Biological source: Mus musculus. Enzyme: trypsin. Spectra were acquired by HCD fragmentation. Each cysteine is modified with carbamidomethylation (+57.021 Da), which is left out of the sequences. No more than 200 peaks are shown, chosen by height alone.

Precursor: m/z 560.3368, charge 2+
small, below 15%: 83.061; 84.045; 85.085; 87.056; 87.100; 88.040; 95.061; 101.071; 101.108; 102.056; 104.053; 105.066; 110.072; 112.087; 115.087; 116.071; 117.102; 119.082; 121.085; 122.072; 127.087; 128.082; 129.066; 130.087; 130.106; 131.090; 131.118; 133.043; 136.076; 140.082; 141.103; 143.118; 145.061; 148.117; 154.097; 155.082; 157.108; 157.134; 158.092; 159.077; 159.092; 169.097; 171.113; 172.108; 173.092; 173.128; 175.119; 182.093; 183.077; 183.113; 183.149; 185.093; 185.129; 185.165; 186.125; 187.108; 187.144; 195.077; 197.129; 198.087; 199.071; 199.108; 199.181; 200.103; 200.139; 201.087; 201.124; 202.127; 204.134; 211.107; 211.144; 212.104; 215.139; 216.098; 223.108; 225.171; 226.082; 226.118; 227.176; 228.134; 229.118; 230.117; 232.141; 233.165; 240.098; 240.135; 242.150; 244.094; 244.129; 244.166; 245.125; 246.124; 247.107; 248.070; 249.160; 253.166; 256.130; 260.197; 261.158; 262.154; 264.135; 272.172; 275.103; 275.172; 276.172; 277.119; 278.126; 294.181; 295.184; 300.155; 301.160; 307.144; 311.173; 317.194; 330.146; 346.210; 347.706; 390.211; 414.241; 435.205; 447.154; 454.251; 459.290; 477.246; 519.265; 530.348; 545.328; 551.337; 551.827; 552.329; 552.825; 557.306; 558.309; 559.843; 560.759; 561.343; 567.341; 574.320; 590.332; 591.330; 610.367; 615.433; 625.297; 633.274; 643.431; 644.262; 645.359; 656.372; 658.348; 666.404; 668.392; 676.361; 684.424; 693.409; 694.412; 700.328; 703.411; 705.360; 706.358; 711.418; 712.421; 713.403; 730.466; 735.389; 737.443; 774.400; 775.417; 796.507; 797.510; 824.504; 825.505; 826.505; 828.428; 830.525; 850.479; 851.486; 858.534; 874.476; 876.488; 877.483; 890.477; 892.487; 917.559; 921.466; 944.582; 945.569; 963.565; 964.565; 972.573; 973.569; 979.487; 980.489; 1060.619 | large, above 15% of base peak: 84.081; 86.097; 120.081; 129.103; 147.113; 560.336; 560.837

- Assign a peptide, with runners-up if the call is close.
  1. RLFILSQSR | confident, 99%

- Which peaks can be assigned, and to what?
  560.34 = parent 2+, 86.10 = immonium L/I, 560.84 = parent 2+ isotope, 120.08 = immonium F, 551.83 = parent-NH3 2+, 175.12 = y1, 84.05 = immonium Q-NH3, 101.07 = immonium Q, 552.33 = parent-NH3 2+ isotope, 157.11 = y1-H2O, 112.09 = immonium R-NH3, 963.57 = y8, 561.34 = parent 2+ 2nd isotope, 551.34 = parent-H2O 2+, 87.10 = immonium L/I isotope, 158.09 = y1-NH3, 850.48 = y7, 590.33 = y5, 643.43 = b5, 245.13 = y2-NH3, 121.09 = immonium F isotope, 591.33 = y5 isotope, 230.12 = y4-H2O 2+, 530.35 = b4, 253.17 = b2-NH3, 703.41 = y6, 964.57 = y8 isotope, 858.53 = b7, 615.43 = a5, 851.49 = y7 isotope, 262.15 = y2, 730.47 = b6, 830.53 = a7, 552.83 = parent-NH3 2+ 2nd isotope, 477.25 = y4, 390.21 = y3